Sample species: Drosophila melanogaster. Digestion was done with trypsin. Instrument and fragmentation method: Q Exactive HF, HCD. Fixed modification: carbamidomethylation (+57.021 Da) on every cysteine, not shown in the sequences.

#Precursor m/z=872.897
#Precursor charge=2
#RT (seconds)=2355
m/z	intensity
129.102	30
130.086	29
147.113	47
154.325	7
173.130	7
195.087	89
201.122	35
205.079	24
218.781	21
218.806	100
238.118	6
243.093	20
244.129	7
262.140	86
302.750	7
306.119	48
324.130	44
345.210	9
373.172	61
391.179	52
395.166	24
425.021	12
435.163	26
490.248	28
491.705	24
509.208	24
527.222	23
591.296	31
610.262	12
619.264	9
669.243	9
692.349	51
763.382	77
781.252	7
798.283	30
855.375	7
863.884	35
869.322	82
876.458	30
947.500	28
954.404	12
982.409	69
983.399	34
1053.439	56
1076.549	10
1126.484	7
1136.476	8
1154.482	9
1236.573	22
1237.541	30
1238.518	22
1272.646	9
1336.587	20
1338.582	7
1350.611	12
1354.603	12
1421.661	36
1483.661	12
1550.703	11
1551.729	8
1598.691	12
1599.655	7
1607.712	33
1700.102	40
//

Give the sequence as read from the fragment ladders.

The precursor ion at m/z 872.897 carries charge 2+, so its neutral mass is 1743.779 Da.

y ladder, read from the C-terminal end, beginning with water plus a proton (19.018):
y1 147.113: +128.095 = K
y2 262.140: +115.027 = D
y3 391.179: +129.039 = E
y4 490.248: +99.069 = V
y5 591.296: +101.048 = T
y6 692.349: +101.053 = T
y7 763.382: +71.033 = A
y8 876.458: +113.076 = L/I
y9 947.500: +71.042 = A
y10 1076.549: +129.049 = E
y11 1236.573: +160.024 = C(+57.02)
y12 1350.611: +114.038 = N
y13 1421.661: +71.050 = A
y14 1550.703: +129.042 = E
y15 1607.712: +57.009 = G
From the last y ion to the intact peptide (MH+): 137.07 = H

We read the b series from the N-terminus, starting from a proton (1.007):
b2 195.087: +194.080 = possibly G + H
b3 324.130: +129.043 = E
b4 395.166: +71.036 = A
b5 509.208: +114.042 = N
b6 669.243: +160.035 = C(+57.02)
b7 798.283: +129.040 = E
b8 869.322: +71.039 = A
b9 982.409: +113.087 = L/I
b10 1053.439: +71.030 = A
b11 1154.482: +101.043 = T
b13 1354.603: +200.121 = possibly L/I + S, or T + V
b14 1483.661: +129.058 = E
b15 1598.691: +115.030 = D
Last b ion to whole peptide (MH+, less water): 128.09 = K

Assigned peptide HGEANCEAIATTVEDK, theoretical mass 1743.773 Da. The masses do not tell L from I, so that choice is not read from the ladders.

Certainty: 0.99
Peak assignments: 195.087 (b2) | 262.140 (y2) | 869.322 (b8) | 763.382 (y7) | 982.409 (b9) | 373.172 (y3-H2O) | 1053.439 (b10) | 391.179 (y3) | 692.349 (y6) | 306.119 (b3-H2O) | 147.113 (y1) | 324.130 (b3) | 1421.661 (y13) | 863.884 (p-H2O^2+) | 201.122 (internal TV) | 1607.712 (y15) | 591.296 (y5) | 1237.541 (b12-H2O) | 129.102 (y1-H2O) | 798.283 (b7) | 876.458 (y8) | 130.086 (y1-NH3) | 490.248 (y4) | 947.500 (y9) | 435.163 (b8^2+) | 491.705 (b9^2+) | 395.166 (b4) | 509.208 (b5) | 527.222 (b10^2+) | 1236.573 (y11) | 1238.518 (b12-NH3) | 1336.587 (b13-H2O) | 954.404 (a9) | 1483.661 (b14) | 1350.611 (y12) | 1598.691 (b15) | 1354.603 (b13) | 1550.703 (y14) | 1076.549 (y10) | 669.243 (b6) | 1154.482 (b11) | 619.264 (b12-H2O^2+) | 1136.476 (b11-H2O) | 781.252 (b7-NH3) | 244.129 (y2-H2O) | 173.130 (internal TV-CO)